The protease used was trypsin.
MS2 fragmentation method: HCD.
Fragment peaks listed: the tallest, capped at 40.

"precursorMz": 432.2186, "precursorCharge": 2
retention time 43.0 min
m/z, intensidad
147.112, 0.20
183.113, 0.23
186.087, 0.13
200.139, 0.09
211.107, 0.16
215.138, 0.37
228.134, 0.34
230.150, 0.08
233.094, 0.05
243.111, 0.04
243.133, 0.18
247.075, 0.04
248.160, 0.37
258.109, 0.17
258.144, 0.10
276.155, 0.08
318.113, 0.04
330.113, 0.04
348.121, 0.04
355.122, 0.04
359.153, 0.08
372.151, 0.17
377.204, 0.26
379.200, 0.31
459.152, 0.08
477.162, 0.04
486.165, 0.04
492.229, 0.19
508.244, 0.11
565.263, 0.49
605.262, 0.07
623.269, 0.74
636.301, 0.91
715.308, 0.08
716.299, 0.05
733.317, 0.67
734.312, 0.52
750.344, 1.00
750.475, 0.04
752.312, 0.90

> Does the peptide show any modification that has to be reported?
No.

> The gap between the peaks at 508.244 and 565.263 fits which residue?
The gap is 57.019, which matches glycine (G), residue mass 57.021.

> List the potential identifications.
INAGEMTK [very high, 99%]

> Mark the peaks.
[(147.11, "y1"), (186.09, "int(NA)"), (200.14, "a2"), (211.11, "b2-NH3"), (228.13, "b2"), (230.15, "y2-H2O"), (233.09, "int(MT)"), (243.11, "int(NAG)"), (248.16, "y2"), (258.11, "int(AGE)"), (318.11, "int(GEM)"), (372.15, "int(NAGE)"), (379.20, "y3"), (508.24, "y4"), (565.26, "y5"), (636.30, "y6"), (733.32, "y7-NH3"), (750.34, "y7")]
Apparently also in the isolation window: IEMDTEK, 2+, precursor 433.20. Ions: b2 243.13, y2 276.16, y3 377.20, y4 492.23, y5 623.27, y6 752.31